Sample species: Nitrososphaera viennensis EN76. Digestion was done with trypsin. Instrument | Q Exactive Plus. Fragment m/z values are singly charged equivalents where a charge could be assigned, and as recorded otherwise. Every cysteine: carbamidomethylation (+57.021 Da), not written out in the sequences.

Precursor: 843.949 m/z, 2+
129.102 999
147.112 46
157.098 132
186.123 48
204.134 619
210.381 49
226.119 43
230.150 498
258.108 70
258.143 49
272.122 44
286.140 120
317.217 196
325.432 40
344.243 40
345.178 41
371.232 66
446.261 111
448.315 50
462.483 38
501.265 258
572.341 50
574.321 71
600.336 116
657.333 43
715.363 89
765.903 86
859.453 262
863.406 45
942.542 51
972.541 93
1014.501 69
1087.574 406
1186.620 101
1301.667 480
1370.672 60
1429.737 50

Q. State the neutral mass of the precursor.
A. It is 1685.883 Da, since (m/z − 1.00728) × 2 gives that value.

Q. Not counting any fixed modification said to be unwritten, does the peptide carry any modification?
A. Nope.

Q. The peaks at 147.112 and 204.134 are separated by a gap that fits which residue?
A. That is a gap of 57.022, so it matches glycine (G) (residue mass 57.021).

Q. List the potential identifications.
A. GVTKDVDLGEVQEIGK (99%)

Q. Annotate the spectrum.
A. a2 = 129.102, y1 = 147.112, b2 = 157.098, y2-H2O = 186.123, y2 = 204.134, a3 = 230.150, internal-QE = 258.108, b3 = 258.143, internal-DLG = 286.140, y3 = 317.217, internal-TKD = 345.178, y4 = 446.261, b5 = 501.265, a6 = 572.341, y5 = 574.321, b6 = 600.336, b7 = 715.363, y14++ = 765.903, y8 = 859.453, y9 = 972.541, b10 = 1014.501, y10 = 1087.574, y11 = 1186.620, y12 = 1301.667, b13 = 1370.672, y13 = 1429.737

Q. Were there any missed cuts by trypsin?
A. No cut occurred after K4, so the count is 1.

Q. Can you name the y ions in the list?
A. y1, y2, y3, y4, y5, y8, y9, y10, y11, y12, y13 and y14.